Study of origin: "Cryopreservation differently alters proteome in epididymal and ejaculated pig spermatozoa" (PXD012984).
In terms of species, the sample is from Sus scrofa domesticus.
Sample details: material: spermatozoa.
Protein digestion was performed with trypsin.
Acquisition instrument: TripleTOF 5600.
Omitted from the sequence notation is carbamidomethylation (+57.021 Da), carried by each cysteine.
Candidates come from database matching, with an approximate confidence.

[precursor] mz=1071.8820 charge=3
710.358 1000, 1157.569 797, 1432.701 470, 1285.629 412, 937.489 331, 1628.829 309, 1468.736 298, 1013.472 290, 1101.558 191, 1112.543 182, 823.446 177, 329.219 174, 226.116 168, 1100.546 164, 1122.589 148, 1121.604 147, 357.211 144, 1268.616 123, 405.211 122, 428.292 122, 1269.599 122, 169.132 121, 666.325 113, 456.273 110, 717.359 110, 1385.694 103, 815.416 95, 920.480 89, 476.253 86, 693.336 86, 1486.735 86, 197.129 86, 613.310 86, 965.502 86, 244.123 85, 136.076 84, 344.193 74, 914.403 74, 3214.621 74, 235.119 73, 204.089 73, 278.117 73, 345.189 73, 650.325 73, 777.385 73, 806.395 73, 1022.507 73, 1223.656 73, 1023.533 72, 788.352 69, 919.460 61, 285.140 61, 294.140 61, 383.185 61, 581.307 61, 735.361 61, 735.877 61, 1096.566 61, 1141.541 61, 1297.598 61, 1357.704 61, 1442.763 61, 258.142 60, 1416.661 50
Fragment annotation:
710.358  y6
1157.569  y10
1432.701  y12
1285.629  y11
937.489  y8
1628.829  y14
1468.736  b15-H2O
1101.558  y9 13C
823.446  y7
329.219  a4
226.116  b3-H2O
1100.546  y9
1121.604  b12
357.211  b4
1268.616  y11-NH3
405.211  y3
169.132  internal VP-CO
456.273  b5
1385.694  b14
476.253  y4
693.336  y6-NH3
1486.735  b15
197.129  internal VP
613.310  y5
965.502  b10
136.076  immonium Y
235.119  internal PH
806.395  y14-NH3++
1022.507  b11
919.460  y8-H2O
1096.566  y19++
1357.704  a14
Leading candidate: VSGLVVDTGHGVTYTVPVFQGYNLPHATER
Confidence in the match: very strong, 99%
Monoisotopic mass: 3212.6255 Da | Share of listed intensity explained: 69% | Bond coverage: 18 of 29 | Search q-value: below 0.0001 | Taxon: Sus scrofa | Precursor neutral mass: 3212.624 Da